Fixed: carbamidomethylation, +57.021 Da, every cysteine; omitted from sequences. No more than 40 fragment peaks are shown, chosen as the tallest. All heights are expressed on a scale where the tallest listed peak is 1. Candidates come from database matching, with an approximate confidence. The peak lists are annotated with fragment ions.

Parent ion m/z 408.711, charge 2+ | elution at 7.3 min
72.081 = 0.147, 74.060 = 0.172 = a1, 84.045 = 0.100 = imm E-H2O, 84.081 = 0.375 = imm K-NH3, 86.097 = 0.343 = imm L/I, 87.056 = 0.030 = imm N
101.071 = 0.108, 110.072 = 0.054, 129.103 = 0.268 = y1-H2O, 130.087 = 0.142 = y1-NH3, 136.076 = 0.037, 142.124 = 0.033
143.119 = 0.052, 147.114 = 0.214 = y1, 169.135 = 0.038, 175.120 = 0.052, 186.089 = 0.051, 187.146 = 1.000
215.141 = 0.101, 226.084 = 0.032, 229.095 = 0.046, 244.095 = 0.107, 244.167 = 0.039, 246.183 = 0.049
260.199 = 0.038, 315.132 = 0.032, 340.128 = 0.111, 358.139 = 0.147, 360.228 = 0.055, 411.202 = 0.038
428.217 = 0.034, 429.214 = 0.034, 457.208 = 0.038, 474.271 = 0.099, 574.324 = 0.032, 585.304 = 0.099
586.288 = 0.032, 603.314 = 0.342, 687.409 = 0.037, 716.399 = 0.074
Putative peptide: TNEPLDK (confidence 60%)

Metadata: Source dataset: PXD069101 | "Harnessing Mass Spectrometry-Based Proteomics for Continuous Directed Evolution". Source organism: Saccharomyces cerevisiae. Yeast OrthoRep populations carrying the Arabidopsis methionine synthases AtMS1 or AtMS2 were continuously evolved under rising selenomethionine in methionine-free medium. Label-free untargeted proteomics compared evolved with unevolved (starter) populations of each enzyme to assess target enzyme abundance and host methionine metabolic adaptation. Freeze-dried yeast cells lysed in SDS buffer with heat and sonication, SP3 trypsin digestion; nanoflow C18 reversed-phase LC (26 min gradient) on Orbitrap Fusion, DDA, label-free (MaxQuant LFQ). Sample details: method: nano C18 LC, Orbitrap Fusion DDA, label-free. Digestion enzyme: trypsin. Ion dissociation was performed by HCD.